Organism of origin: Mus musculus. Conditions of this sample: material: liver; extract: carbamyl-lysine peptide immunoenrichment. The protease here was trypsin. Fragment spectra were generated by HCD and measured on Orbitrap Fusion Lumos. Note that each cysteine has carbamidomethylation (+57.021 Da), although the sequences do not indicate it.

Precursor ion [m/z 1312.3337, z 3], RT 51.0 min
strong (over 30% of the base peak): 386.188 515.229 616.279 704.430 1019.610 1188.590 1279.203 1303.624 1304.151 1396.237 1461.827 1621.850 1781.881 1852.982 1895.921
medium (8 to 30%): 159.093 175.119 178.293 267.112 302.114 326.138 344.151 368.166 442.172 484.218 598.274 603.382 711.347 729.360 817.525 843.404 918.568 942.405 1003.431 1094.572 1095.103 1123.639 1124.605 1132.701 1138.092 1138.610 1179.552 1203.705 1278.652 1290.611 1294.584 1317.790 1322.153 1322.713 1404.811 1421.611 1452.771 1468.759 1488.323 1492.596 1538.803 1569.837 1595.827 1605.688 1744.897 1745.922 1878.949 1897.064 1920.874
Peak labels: -
Ranking: unidentified
Neutral mass: 3933.979 Da